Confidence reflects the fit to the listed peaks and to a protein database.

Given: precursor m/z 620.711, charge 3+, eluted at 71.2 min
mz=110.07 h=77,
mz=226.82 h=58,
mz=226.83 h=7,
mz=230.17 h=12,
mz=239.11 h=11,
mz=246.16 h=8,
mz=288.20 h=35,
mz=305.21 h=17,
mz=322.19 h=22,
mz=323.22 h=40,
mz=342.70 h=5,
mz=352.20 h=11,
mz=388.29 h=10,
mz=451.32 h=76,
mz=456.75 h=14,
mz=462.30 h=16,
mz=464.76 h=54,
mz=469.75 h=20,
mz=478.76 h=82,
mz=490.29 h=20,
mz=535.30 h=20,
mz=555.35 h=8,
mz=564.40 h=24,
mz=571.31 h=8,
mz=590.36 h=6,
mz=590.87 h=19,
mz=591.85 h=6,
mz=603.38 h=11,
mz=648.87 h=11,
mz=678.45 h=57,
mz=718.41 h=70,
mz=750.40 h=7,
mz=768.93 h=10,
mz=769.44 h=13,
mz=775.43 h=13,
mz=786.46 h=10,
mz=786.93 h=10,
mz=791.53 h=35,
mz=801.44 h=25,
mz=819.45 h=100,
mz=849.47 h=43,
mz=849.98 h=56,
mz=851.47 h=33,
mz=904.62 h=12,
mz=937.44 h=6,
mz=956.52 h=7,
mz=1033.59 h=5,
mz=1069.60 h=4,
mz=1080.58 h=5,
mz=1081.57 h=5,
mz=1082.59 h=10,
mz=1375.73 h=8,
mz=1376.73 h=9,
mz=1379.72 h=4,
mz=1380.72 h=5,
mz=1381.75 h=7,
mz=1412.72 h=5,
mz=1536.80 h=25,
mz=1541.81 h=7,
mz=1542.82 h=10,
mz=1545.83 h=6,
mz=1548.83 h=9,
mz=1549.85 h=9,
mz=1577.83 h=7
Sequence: [+304.2071]-NALDTHLLNIK[+304.2071], 99%
PTMs: a TMTpro tag on the N-terminus and a TMTpro tag on K11; Molecular formula: C71[13C]14H144N18[15N]4O23; Theoretical neutral mass: 1859.1126 Da; Cleavages seen: 9 of 10; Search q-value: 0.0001; Source protein: Two-component system response regulator (Bd3490, Q6MHQ0); Protein positions: 188-198; Organism: Bdellovibrio bacteriovorus; Observed mass: 1859.111 Da; Order not shown by the fragments: N1-A2
Annotation:
* 451.32 = y1
* 564.40 = y2
* 678.45 = y3
* 791.53 = y4
* 904.62 = y5
* 490.29 = b2
* 603.38 = b3
* 718.41 = b4
* 819.45 = b5
* 956.52 = b6
* 478.76 = b6^2+
* 1069.60 = b7
* 535.30 = b7^2+
* 591.85 = b8^2+
* 648.87 = b9^2+
* 801.44 = b5-H2O
* 469.75 = b6-H2O^2+
* 462.30 = a2
* 239.11 = int(TH)
* 352.20 = int(THL)
* 110.07 = imm. H
* 305.21 = intact tag

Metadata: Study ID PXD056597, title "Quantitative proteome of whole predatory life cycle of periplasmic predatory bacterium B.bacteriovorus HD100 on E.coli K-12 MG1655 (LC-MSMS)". The sample is from Bdellovibrio bacteriovorus HD100. Sample conditions: strain: HD100 and K-12 MG1655; material: cell pellet; genotype: wild type; medium: Ca/HEPES buffer. Proteins were digested with trypsin. Instrument of acquisition: Orbitrap Fusion Lumos.